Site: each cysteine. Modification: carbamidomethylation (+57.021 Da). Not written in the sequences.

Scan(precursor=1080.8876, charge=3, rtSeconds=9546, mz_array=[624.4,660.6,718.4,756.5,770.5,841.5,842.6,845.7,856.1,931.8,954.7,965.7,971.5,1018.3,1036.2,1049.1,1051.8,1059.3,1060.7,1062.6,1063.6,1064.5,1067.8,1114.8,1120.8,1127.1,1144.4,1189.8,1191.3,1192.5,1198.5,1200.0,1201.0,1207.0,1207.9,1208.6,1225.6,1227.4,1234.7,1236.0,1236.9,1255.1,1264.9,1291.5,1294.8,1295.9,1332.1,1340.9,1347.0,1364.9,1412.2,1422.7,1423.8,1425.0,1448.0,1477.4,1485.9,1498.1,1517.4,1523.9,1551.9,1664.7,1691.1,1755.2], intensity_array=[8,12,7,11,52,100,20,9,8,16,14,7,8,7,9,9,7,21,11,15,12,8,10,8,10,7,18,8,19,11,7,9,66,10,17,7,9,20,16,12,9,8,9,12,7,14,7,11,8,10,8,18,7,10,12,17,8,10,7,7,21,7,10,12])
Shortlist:
1) ADFLNVISEAFSEQPNLANLLIAPYFTDK, probability 0.90
Monoisotopic mass: 3239.6390 Da
Mass error: +0.6 ppm
Cleavages seen: 12 of 28
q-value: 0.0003
Protein: 6-phosphogluconate dehydrogenase, NAD(+)-dependent, decarboxylating (gntZ, P12013)
Organism: Bacillus subtilis
Precursor neutral mass: 3239.641 Da
Stretches of unproven order: A1-N5, E9-A10, E13-Q14, P15-L20, P24-K29
Interpreted peaks: b6+ = 660.6; b7-NH3+ = 756.5; y6+ = 770.5; y7+ = 841.5; y15++ = 845.7; y8+ = 954.7; b10+ = 1060.7; y9+ = 1067.8; b21++ = 1144.4; b11-H2O+ = 1189.8; y21++ = 1191.3; b22++ = 1201.0; b11+ = 1207.9; b23-H2O++ = 1227.4; y22++ = 1234.7; y23++ = 1291.5; b12+ = 1294.8; y24++ = 1340.9; b14+ = 1551.9

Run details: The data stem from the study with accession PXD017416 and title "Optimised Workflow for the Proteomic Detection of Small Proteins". The sample was taken from Bacillus subtilis subsp. subtilis str. 168. Recorded for this sample: strain: 168 trp+; material: cells; extract: trypsin digest; method: LTQ Orbitrap Elite, CID. Proteins were proteolysed with trypsin. The technique used to fragment the peptides was CID. Fragment tolerance: 0.5 m/z.